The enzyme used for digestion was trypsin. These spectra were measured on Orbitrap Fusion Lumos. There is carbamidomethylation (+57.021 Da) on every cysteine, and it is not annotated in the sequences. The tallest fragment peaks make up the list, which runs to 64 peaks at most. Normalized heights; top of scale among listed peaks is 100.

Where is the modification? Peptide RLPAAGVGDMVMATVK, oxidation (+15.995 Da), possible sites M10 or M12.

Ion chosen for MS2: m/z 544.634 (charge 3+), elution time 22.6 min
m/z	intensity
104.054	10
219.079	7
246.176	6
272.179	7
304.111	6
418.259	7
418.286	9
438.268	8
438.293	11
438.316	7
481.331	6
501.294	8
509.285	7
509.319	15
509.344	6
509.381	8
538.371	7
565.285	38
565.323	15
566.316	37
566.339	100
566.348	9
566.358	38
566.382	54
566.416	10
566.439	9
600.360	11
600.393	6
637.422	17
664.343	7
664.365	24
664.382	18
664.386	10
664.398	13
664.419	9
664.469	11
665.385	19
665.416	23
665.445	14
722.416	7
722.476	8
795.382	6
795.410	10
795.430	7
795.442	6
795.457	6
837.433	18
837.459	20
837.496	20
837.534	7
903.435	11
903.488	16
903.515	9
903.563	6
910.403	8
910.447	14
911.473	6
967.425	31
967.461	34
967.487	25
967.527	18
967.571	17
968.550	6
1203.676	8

Supporting ion data: y5 at 565.285 and y6 at 664.365. Fit: M12, not M10. It sits on M12: RLPAAGVGDMVM[+15.9949]ATVK.

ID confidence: 0.98
Peak labels: 566.339 = b6 | 565.285 = y5 | 967.461 = y9 | 664.365 = y6 | 665.416 = b7 | 837.459 = b9 | 637.422 = a7 | 509.319 = b5 | 910.447 = y8 | 438.293 = b4 | 104.054 = M immonium | 795.410 = y7 | 418.259 = y4 | 722.416 = b8 | 481.331 = a5 | 246.176 = y2